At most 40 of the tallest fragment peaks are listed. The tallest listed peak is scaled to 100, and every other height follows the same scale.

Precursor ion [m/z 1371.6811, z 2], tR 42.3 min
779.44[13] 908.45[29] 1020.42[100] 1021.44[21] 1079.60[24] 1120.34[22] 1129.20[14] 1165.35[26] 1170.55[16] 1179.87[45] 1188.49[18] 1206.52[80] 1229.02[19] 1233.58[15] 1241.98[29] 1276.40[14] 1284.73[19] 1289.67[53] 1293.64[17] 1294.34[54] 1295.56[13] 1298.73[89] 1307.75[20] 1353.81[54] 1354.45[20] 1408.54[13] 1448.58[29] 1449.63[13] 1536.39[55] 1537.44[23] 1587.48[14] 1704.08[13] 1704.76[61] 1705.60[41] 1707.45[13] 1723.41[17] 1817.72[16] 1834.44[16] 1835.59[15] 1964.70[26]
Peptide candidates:
  GVEVTVGHEQEEGGKWPYAGTAEAIK (confidence 99%)
PTMs: none; Mass error: +6.6 ppm; Share of listed intensity explained: 75%; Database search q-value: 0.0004; Protein: Glutamine amidotransferase-like class 1 domain-containing protein 3, mitochondrial (GATD3, P0DPI2); Protein's organism: Homo sapiens
Matched peaks:
779.44[13] [b8] 908.45[29] [b9] 1020.42[100] [y10] 1021.44[21] [y10 13C] 1079.60[24] [y20++] 1120.34[22] [none] 1129.20[14] [y21++] 1165.35[26] [b11] 1170.55[16] [y22-H2O++] 1179.87[45] [y22++] 1188.49[18] [y11-H2O] 1206.52[80] [y11] 1229.02[19] [y23++] 1233.58[15] [none] 1241.98[29] [b24++] 1276.40[14] [b12-H2O] 1284.73[19] [none] 1289.67[53] [none] 1293.64[17] [y24++] 1294.34[54] [b12] 1295.56[13] [none] 1298.73[89] [b25++] 1307.75[20] [none] 1353.81[54] [none] 1354.45[20] [none] 1408.54[13] [b14] 1448.58[29] [y14] 1449.63[13] [y14 13C] 1536.39[55] [b15] 1537.44[23] [b15 13C] 1587.48[14] [none] 1704.08[13] [none] 1704.76[61] [b16-H2O] 1705.60[41] [b16-H2O 13C] 1707.45[13] [none] 1723.41[17] [none] 1817.72[16] [y17-NH3] 1834.44[16] [none] 1835.59[15] [none] 1964.70[26] [b18-H2O]

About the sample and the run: The sample was sourced from Homo sapiens. Experimental condition: material: cultured cells; health: colorectal cancer; mixed cell lines: SW480 (non-metastatic) and SW620 (metastatic). Digestion enzyme: trypsin. For these measurements the instrument was LTQ Orbitrap Velos. MS2 resolution: low (0.5 m/z tolerance).